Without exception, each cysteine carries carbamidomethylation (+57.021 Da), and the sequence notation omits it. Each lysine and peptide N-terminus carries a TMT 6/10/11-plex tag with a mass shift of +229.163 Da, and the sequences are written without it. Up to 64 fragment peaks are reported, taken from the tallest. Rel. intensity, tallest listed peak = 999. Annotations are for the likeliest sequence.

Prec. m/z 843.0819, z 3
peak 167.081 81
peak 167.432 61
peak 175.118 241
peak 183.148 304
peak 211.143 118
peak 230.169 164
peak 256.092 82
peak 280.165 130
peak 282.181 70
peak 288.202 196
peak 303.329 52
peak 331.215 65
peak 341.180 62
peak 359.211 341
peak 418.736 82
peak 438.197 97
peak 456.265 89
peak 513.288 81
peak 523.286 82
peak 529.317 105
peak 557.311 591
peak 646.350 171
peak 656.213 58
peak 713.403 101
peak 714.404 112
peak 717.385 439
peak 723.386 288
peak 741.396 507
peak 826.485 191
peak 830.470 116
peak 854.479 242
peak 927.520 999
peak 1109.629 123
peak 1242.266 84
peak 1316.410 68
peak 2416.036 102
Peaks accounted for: 175.118 -> y1, 288.202 -> y2, 646.350 -> y5, 717.385 -> y6, 830.470 -> y7, 927.520 -> y8, 359.211 -> b1, 456.265 -> b2, 557.311 -> b3, 741.396 -> b5, 854.479 -> b6, 1109.629 -> y10-H3PO4, 723.386 -> b5-H2O, 331.215 -> a1, 529.317 -> a3, 713.403 -> a5, 826.485 -> a6, 183.148 -> int(LP-CO), 211.143 -> int(LP), 282.181 -> int(PIA), 230.169 -> intact tag
Potential peptides:
* EPTPSIAS(ph)DIS(ph)LPIATQELR, confident
PTMs: phosphorylation on S8 and phosphorylation on S11 | Theoretical neutral mass: 2526.2223 Da | Bonds covered: 11 of 19 | Taxon: Homo sapiens | Observed mass: 2526.224 Da | Residues whose order the peaks leave open: P4-S5, A7-L12, T16-E18

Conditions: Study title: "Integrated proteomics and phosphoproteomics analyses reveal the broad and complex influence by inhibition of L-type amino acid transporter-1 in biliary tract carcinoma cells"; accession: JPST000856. The sample is from Homo sapiens. The digestion used trypsin. These spectra were measured on Q Exactive.